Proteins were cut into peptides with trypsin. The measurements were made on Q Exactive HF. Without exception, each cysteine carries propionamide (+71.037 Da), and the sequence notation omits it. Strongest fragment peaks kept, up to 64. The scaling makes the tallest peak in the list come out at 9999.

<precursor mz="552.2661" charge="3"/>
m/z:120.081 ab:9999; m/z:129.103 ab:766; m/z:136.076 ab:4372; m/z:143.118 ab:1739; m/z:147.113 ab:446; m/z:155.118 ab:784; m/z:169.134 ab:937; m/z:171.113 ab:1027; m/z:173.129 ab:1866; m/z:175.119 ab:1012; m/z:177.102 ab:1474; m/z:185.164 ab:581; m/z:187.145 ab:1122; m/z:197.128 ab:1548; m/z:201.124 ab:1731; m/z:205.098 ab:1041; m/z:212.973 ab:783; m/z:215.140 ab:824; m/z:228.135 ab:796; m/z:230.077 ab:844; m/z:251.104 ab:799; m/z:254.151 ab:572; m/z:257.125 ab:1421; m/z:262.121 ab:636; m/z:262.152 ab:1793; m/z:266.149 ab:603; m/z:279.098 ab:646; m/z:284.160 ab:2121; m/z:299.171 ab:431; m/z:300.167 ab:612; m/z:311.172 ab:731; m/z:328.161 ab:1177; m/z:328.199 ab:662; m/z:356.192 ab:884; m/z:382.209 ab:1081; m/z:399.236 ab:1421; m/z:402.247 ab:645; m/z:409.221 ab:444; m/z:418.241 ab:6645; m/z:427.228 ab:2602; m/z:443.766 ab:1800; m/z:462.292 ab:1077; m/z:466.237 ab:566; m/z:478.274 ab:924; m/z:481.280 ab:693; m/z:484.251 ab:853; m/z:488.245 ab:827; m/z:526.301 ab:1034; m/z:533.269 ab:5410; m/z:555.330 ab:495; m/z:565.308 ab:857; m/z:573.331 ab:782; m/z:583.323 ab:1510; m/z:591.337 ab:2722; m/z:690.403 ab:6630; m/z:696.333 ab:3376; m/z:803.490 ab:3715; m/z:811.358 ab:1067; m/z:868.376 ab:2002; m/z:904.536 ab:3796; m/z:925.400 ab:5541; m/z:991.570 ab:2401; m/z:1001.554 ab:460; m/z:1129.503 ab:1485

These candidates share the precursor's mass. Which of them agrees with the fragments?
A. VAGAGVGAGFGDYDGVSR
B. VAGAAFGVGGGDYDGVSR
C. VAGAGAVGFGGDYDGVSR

C.

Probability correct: 99%
Peak annotations:
120.081,imm F
136.076,imm Y
143.118,a(2)
171.113,b(2)
175.119,y(1)
177.102,internal GF-CO
205.098,internal GF
228.135,b(3)
230.077,internal GGD
251.104,internal DY-CO
257.125,internal AGAG
262.121,internal GFG
262.152,y(2)
279.098,internal DY
299.171,b(4)
328.199,a(5)
356.192,b(5)
399.236,a(6)
409.221,b(6)-H2O
418.241,y(4)
427.228,b(6)
526.301,b(7)
533.269,y(5)
555.330,a(8)
565.308,b(8)-H2O
583.323,b(8)
696.333,y(6)
811.358,y(7)
868.376,y(8)
925.400,y(9)
1129.503,y(11)